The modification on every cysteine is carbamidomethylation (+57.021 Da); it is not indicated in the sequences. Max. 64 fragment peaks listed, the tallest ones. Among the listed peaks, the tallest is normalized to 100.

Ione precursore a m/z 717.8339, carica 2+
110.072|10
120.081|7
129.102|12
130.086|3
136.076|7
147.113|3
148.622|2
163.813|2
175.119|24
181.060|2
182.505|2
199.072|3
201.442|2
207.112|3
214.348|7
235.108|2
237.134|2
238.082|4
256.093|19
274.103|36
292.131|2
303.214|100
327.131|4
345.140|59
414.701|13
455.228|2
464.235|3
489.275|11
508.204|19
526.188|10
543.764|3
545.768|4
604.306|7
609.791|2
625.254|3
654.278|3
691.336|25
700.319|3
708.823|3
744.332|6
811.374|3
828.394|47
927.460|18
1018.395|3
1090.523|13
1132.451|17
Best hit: [Acetyl]-SSGAYVHSDADKR
Certainty: firm
PTMs: acetylation on the N-terminus
Theoretical neutral mass: 1433.6535 Da
Intensity explained: 87%
Backbone bonds with an ion: 10 of 12
Precursor neutral mass: 1433.653 Da
Peaks accounted for:
110.072|10 (Imm-H)
120.081|7 (?)
129.102|12 (?)
130.086|3 (?)
136.076|7 (Imm-Y)
147.113|3 (?)
148.622|2 (?)
163.813|2 (?)
175.119|24 (y(1))
181.060|2 (?)
182.505|2 (?)
199.072|3 (b(2)-H2O)
201.442|2 (?)
207.112|3 (int AY-CO)
214.348|7 (?)
235.108|2 (int AY)
237.134|2 (int VH)
238.082|4 (?)
256.093|19 (b(3)-H2O)
274.103|36 (b(3))
292.131|2 (int GAY)
303.214|100 (y(2))
327.131|4 (b(4)-H2O)
345.140|59 (b(4))
414.701|13 (y(7)(2+))
455.228|2 (y(8)-H2O(2+))
464.235|3 (y(8)(2+))
489.275|11 (y(4))
508.204|19 (b(5))
526.188|10 (?)
543.764|3 (?)
545.768|4 (y(9)(2+))
604.306|7 (y(5))
609.791|2 (y(11)(2+))
625.254|3 (?)
654.278|3 (?)
691.336|25 (y(6))
700.319|3 (?)
708.823|3 (p-H2O(2+))
744.332|6 (b(7))
811.374|3 (y(7)-NH3)
828.394|47 (y(7))
927.460|18 (y(8))
1018.395|3 (?)
1090.523|13 (y(9))
1132.451|17 (b(11))

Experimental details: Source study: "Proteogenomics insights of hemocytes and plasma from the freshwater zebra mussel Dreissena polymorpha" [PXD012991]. Taxonomy: Dreissena polymorpha. The proteins underwent trypsin digestion. Mass spectrometer used: Q Exactive.